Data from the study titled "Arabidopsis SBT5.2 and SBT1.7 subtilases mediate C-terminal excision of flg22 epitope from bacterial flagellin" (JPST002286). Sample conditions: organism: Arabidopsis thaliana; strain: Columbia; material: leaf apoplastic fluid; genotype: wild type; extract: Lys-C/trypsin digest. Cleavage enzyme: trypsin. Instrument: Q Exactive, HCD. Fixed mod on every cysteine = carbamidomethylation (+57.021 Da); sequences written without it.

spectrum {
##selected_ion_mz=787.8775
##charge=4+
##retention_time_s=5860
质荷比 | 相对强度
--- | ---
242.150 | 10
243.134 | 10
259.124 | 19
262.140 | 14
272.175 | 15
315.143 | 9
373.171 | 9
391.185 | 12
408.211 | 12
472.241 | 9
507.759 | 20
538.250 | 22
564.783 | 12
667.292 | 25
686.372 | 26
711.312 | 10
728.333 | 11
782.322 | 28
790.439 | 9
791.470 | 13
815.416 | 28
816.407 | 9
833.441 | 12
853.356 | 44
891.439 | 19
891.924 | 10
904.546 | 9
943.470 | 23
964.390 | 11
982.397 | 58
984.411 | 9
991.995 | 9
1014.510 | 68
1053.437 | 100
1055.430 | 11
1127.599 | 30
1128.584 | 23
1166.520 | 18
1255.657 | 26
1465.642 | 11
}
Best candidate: KIEDSIEQAIQWLEGNQLAEADEFEDK
How sure: secure
Mods: none | Elemental formula: C137H210N34O51 | Precursor error: -2.4 ppm | Intensity explained: 77% | Cleavages seen: 16 of 26 | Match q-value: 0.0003
Fragment assignments:
  262.140 y2+
  391.185 y3+
  538.250 y4+
  667.292 y5+
  782.322 y6+
  853.356 y7+
  982.397 y8+
  1053.437 y9+
  1166.520 y10+
  1465.642 y13+
  686.372 b6+
  815.416 b7+
  408.211 b7++
  943.470 b8+
  472.241 b8++
  1014.510 b9+
  507.759 b9++
  1127.599 b10+
  1255.657 b11+
  991.995 b17++
  373.171 y3-H2O+
  964.390 y8-H2O+
  242.150 int. IQ
  243.134 int. IE
  315.143 int. QW